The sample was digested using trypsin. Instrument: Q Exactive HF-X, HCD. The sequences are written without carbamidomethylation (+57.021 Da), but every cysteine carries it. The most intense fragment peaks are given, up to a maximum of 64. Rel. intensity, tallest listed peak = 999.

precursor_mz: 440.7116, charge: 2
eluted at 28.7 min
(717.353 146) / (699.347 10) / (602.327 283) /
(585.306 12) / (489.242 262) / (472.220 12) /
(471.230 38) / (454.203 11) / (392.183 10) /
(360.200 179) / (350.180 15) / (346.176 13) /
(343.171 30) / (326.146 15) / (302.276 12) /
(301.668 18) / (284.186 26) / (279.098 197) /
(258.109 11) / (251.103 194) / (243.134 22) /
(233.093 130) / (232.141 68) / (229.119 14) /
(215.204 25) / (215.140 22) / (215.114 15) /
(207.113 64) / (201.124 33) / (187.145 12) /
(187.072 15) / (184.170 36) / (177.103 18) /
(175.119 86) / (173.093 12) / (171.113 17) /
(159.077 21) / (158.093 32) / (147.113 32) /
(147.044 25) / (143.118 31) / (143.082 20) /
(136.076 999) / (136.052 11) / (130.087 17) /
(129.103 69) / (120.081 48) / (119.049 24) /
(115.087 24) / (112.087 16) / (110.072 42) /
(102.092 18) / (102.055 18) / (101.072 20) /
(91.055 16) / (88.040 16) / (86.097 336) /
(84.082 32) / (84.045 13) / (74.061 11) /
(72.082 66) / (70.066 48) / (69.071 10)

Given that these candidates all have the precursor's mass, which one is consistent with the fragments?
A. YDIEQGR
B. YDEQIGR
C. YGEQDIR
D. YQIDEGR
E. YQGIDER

A

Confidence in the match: high, 99%
Annotation:
- 84.045: imm E-18
- 86.097: imm L/I
- 88.040: imm D
- 101.072: imm Q
- 102.055: imm E
- 112.087: imm R-17
- 136.076: imm Y
- 158.093: y1-17
- 175.119: y1
- 201.124: int. DI-28
- 215.114: y2-17
- 215.140: int. IE-28
- 229.119: int. DI
- 232.141: y2
- 243.134: int. IE
- 251.103: a2
- 258.109: int. EQ
- 279.098: b2
- 301.668: y5^2
- 343.171: y3-17
- 360.200: y3
- 392.183: b3
- 471.230: y4-18
- 472.220: y4-17
- 489.242: y4
- 585.306: y5-17
- 602.327: y5
- 699.347: y6-18
- 717.353: y6